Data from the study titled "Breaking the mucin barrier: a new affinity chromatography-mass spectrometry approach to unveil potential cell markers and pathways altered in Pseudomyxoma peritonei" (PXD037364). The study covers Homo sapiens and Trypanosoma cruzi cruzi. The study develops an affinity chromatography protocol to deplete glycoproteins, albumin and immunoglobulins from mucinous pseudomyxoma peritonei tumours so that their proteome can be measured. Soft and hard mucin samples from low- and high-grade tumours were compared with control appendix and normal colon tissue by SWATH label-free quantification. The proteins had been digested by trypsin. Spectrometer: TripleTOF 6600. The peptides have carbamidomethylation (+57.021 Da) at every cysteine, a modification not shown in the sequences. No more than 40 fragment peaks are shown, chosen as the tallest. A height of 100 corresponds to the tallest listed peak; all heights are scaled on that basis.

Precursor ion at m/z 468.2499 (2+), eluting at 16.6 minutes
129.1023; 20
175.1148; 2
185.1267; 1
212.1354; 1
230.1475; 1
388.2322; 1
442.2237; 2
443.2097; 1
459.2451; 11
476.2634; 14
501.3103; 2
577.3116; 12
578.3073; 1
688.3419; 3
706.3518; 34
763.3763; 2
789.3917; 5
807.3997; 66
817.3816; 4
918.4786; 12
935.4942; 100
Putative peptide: KTETPFGR (prob. 99%)
Calculated mass: 934.4872 Da; Mass error: -2.1 ppm; Bond coverage: 4 of 7; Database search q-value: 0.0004; Source protein: Mucin-2 (MUC2, Q02817); Position in protein: 593-600; Taxon: Homo sapiens; Neutral mass: 934.485 Da; Stretches of unproven order: P5-R8
Fragment annotation: {"prec": 935.4942, "y7": 807.3997, "y6": 706.3518, "y4": 476.2634, "y5": 577.3116, "prec-H2O++": 459.2451, "y7-H2O": 789.3917, "y6-H2O": 688.3419, "b4-H2O": 442.2237, "b2": 230.1475, "b2-H2O": 212.1354, "b4-NH3": 443.2097}